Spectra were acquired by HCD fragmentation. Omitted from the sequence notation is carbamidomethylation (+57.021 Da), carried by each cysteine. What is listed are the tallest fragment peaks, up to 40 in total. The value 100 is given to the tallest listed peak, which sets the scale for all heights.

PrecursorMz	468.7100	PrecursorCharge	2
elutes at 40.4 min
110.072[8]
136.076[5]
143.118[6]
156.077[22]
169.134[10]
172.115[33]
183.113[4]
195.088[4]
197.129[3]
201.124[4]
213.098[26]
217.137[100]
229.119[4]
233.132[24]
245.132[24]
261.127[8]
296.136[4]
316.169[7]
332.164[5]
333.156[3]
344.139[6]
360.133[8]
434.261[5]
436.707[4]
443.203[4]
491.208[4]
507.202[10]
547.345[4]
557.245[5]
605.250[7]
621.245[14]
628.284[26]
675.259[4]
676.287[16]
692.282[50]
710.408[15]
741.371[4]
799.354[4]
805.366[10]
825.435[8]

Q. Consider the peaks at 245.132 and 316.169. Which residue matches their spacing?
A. A gap of 71.037 fits alanine (A), residue mass 71.037.

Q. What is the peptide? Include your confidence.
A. MLANFM(+15.99)GH - high

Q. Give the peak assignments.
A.
  110.072 imm(H)
  156.077 y1
  195.088 y2-H2O
  213.098 y2
  217.137 a2
  245.132 b2
  296.136 y3-CH4SO
  316.169 b3
  333.156 int(ANF)
  360.133 y3
  436.707 precursor-CH4SO++
  443.203 y4-CH4SO
  507.202 y4
  557.245 y5-CH4SO
  621.245 y5
  628.284 y6-CH4SO
  675.259 y6-NH3
  692.282 y6
  741.371 y7-CH4SO
  805.366 y7

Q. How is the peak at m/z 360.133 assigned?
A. The peak at m/z 360.133 is assigned to y3, which represents the last 3 residues (MGH), charge 1+.